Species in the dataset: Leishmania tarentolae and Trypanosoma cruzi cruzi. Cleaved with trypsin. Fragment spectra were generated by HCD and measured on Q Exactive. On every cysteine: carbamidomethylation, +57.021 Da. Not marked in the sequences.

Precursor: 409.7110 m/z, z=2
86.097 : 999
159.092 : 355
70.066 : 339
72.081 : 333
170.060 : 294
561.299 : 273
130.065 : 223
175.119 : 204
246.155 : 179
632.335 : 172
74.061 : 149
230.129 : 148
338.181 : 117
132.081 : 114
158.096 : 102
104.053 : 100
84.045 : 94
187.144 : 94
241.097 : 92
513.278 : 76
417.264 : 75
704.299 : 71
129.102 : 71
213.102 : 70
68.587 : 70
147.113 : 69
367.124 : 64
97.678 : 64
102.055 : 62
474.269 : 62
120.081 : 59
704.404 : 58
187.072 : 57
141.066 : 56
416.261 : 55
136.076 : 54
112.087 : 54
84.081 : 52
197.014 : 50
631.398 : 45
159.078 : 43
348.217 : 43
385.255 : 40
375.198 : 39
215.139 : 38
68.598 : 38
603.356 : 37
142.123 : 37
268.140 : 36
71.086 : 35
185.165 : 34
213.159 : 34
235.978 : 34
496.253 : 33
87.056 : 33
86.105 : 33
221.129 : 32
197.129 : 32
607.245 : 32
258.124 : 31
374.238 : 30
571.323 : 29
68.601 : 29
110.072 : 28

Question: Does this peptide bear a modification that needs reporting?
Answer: None.

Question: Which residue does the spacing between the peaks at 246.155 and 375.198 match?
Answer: The separation is 129.043, consistent with glutamate (E) at residue mass 129.043.

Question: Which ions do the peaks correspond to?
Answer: {"175.119": "y1 +R", "246.155": "y2 +A", "375.198": "y3 +E", "474.269": "y4 +V", "561.299": "y5 +S", "632.335": "y6 +A", "258.124": "b2 +WA", "230.129": "a2", "72.081": "imm V", "84.045": "imm E-H2O", "102.055": "imm E", "112.087": "imm R-NH3", "159.092": "imm W"}

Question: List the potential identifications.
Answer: WASVEAR
Confidence in the match: secure

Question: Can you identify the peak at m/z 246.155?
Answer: m/z 246.155: y2, the last 2 residues (AR), charge 1+.